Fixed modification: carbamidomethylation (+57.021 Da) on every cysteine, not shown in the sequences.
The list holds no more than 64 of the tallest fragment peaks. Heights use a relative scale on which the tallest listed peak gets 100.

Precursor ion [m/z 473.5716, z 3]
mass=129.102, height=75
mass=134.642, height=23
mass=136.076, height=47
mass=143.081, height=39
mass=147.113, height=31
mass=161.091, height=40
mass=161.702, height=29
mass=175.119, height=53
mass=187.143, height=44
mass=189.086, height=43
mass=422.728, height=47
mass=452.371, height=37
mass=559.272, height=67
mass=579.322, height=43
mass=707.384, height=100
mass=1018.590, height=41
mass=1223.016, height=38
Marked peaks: Imm-Y = 136.08 | a_2 = 161.09 | y_1 = 175.12 | b_2 = 189.09 | y_6^2 = 422.73 | y_9^2 = 559.27 | y_4 = 579.32 | y_5 = 707.38
Proposed peptide: STLTDGHQYLQR
Chance of being right: 99%
Elemental formula: C60H95N19O21 | Calculated monoisotopic mass: 1417.6950 Da | Error: -1.4 ppm | Cleavages seen: 6 of 11 | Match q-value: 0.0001 | Protein: Phosphatase DCR2 (DCR2, Q05924) | Protein positions: 93-104 | Protein's organism: Saccharomyces cerevisiae | Measured neutral mass: 1417.693 Da | Residues whose order the peaks leave open: S1-T2, T4-G6, Y9-Q11

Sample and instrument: Taxonomy: Saccharomyces cerevisiae. The sample: method: Orbitrap Fusion Lumos, C-terminal FLAG tag dataset. Digestion protease: trypsin.